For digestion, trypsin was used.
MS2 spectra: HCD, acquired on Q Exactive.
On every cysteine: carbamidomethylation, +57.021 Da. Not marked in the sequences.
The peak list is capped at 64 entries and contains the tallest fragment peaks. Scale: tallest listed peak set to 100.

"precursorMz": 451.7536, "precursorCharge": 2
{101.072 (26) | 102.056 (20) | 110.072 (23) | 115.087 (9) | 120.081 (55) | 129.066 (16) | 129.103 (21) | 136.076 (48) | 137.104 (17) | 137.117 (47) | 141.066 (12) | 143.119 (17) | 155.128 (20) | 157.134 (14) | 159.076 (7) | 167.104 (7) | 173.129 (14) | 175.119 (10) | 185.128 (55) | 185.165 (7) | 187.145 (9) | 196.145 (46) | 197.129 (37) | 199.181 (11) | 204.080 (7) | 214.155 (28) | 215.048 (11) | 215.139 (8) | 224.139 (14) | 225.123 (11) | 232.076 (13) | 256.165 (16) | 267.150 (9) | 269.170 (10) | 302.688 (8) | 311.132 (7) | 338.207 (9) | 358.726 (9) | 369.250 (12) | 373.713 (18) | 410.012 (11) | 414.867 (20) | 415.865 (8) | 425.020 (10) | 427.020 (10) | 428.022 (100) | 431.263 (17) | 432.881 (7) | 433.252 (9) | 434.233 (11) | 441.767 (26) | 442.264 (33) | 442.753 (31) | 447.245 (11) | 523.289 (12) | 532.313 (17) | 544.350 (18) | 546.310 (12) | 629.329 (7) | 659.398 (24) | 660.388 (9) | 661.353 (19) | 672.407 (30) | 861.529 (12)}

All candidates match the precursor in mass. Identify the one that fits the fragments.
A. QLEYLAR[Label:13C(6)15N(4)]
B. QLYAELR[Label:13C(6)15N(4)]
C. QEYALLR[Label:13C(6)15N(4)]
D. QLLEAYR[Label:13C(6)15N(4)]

It's A: QLEYLAR[Label:13C(6)15N(4)]. Matched b and y ions per candidate: 5 for A, 2 for B, 1 for C and 2 for D.

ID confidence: confident
Fragment annotation:
101.072: a1+
102.056: imm E
136.076: imm Y
185.128: y1+
214.155: a2+
224.139: b2-H2O+
225.123: b2-NH3+
256.165: y2+
369.250: y3+
532.313: y4+
629.329: b5-H2O+
661.353: y5+